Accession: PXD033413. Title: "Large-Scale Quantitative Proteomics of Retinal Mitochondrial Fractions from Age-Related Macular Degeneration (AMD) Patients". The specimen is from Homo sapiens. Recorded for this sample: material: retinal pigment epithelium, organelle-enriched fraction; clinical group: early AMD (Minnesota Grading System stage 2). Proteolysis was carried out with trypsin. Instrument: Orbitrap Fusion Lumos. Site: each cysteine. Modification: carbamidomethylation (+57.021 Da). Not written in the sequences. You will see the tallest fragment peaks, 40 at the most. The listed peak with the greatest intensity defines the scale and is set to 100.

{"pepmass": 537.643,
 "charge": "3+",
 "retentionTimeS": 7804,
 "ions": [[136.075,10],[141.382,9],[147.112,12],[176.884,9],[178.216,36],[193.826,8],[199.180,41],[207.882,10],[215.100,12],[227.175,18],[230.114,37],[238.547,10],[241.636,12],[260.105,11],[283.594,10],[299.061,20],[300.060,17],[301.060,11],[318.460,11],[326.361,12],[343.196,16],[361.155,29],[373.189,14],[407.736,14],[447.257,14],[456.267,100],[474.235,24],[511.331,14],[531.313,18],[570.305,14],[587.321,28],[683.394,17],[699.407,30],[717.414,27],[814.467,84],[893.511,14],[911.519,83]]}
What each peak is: y1 +K 147.112; y5 531.313; y7 +SV 717.414; y8 +P 814.467; y8^2 407.736; y9 +P 911.519; y9^2 456.267; b2 +LL 227.175; b5 +TQM 587.321; y7-H2O 699.407; y9-H2O 893.511; y9-H2O^2 447.257; a2 199.180; int. TQ 230.114; int. QM 260.105; int. LTQ 343.196; int. TQM 361.155; int. QML 373.189; int. LTQM 474.235
Proposed peptides:
* LLTQMLPPSVAEALK - confident, 99%
Modified residues: none; Calculated mass: 1609.9113 Da; Bond coverage: 7 of 14; Protein match: Retinal guanylyl cyclase 1 (GUCY2D, Q02846); Position in protein: 852-866; Species: Homo sapiens; Observed mass: 1609.907 Da; Order not fixed by the main ion series: T3-M5, S9-V10, A11-L14